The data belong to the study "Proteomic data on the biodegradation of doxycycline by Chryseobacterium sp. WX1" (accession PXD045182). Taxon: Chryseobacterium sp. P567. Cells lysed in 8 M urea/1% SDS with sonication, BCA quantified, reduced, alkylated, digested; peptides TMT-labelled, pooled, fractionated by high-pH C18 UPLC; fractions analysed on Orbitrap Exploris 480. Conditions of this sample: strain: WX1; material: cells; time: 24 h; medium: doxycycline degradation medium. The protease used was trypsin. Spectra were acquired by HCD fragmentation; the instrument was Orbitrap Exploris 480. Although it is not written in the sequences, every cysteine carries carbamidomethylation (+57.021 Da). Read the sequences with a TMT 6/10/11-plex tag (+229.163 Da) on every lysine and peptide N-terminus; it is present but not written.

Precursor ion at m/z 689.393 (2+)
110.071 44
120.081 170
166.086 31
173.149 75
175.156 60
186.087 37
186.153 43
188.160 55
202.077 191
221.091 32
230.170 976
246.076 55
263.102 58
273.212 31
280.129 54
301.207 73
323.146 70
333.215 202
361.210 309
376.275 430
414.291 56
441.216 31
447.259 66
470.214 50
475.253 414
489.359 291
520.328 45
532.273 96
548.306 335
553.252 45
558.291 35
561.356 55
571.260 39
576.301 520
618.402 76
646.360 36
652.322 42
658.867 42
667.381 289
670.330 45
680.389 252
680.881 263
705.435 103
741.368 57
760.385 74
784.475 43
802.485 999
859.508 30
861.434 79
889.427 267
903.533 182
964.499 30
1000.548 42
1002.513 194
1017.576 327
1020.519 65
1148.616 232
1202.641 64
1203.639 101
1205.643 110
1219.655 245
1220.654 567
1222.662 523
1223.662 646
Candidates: {"MNTPSELK": "secure, 99%"}
Mods: only the fixed ones
Molecular formula: C54[13C]8H106N12[15N]2O18S
Calculated mass: 1376.7739 Da
Intensity explained: 58%
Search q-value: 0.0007
Neutral mass: 1376.771 Da
Order not shown by the fragments: none
Peaks accounted for: y5+ 802.485 | tag ion 230.170 | b3+ 576.301 | y1+ 376.275 | b2+ 475.253 | a3+ 548.306 | y7+ 1017.576 | b1+ 361.210 | y2+ 489.359 | b6+ 889.427 | precursor-NH3++ 680.881 | precursor-H2O++ 680.389 | a1+ 333.215 | b7+ 1002.513 | y6+ 903.533 | y4+ 705.435 | a6+ 861.434 | y3+ 618.402 | b5+ 760.385 | a2+ 447.259 | y5-H2O+ 784.475 | y7-NH3+ 1000.548 | b3-H2O+ 558.291